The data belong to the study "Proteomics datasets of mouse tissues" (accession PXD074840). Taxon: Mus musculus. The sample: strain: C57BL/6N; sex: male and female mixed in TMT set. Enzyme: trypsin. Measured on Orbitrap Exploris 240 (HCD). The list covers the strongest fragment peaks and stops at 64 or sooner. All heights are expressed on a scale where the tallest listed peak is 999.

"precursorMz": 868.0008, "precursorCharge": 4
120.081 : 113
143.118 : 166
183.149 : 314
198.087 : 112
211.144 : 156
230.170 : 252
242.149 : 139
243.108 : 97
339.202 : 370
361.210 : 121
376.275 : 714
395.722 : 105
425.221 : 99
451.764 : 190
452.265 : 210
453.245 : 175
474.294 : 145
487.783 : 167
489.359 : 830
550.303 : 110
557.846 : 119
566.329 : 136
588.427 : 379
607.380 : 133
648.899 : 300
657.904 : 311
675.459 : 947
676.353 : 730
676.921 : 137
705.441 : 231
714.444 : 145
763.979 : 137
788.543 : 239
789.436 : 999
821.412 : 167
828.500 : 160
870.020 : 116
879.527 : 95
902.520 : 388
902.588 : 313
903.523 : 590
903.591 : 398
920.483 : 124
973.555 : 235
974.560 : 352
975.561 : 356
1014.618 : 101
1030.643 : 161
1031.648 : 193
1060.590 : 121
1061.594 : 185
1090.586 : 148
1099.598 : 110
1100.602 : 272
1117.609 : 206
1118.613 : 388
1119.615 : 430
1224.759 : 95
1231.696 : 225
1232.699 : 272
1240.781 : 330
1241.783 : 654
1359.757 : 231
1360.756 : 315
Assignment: (tmt)-K(tmt)EVVEAVTIVETPPMVVVGIVGYVETPR
Match probability: 90%
Not ruled out: nothing close
Mods: a TMT 6/10/11-plex tag on the N-terminus and a TMT 6/10/11-plex tag on K1
Molecular formula: C153[13C]8H268N34[15N]2O45S
Theoretical neutral mass: 3467.9719 Da
Precursor mass error: +0.6 ppm
Matched intensity: 16%
Bonds covered: 9 of 27
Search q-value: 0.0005
Protein match: Large ribosomal subunit protein uL3 (Rpl3, P27659)
Taxon: Mus musculus
Order not shown by the fragments: K1-A6, T12-V18, G19-I20, G22-R28
Annotation:
230.170: intact tag
557.846: b6++
607.380: b7++
648.899: b8-H2O++
657.904: b8++
705.441: b9-H2O++
714.444: b9++
763.979: b10++
821.412: y7
828.500: b11++
870.020: b12-H2O++
920.483: y8
1090.586: y10
1119.615: y21-H2O++
Apparently also in the isolation window: (tmt)-MISDLIASGIQPLQNLSVLK(tmt) (3+), giving y1 376.275, b2 474.294, y2 489.359, y3 588.427, y4 675.459, b4 676.353, y5 788.543, b5 789.436, b6 902.520, y6 902.588, b7 973.555, y7 1030.643, b8 1060.590, b9 1117.609, y9 1240.781